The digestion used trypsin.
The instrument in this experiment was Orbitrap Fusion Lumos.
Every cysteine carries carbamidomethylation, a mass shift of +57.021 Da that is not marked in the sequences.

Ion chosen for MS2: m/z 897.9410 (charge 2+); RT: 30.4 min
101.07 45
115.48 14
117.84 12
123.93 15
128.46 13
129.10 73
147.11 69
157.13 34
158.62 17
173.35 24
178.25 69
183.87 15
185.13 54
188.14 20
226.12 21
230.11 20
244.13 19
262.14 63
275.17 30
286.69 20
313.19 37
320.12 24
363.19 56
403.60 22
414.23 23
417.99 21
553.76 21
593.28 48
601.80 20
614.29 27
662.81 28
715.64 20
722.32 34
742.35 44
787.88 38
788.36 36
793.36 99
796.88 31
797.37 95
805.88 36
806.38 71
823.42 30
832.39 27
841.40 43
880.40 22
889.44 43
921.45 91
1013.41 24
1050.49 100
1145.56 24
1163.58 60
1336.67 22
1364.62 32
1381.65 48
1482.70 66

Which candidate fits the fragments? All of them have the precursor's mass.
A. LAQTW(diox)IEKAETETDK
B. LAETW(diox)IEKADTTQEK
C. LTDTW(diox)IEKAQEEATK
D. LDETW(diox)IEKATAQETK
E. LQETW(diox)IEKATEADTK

The answer is A. b and y ions with a match: 17 for A, 4 for B, 2 for C, 3 for D and 3 for E.

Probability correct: 0.90
Peak identities: y1+ = 147.11, y2+ = 262.14, y3+ = 363.19, y5+ = 593.28, y6+ = 722.32, y7+ = 793.36, y8+ = 921.45, y9+ = 1050.49, y10+ = 1163.58, y11+ = 1381.65, y12+ = 1482.70, y13++ = 805.88, y14++ = 841.40, b2+ = 185.13, b3+ = 313.19, b4+ = 414.23, b10++ = 601.80, y1-H2O+ = 129.10, y2-H2O+ = 244.13, y10-H2O+ = 1145.56, y11-NH3+ = 1364.62, y13-H2O++ = 796.88, y13-NH3++ = 797.37, y14-H2O++ = 832.39, b5-H2O+ = 614.29, a2+ = 157.13, int. QT = 230.11, int. TW(diox) = 320.12, Q immonium = 101.07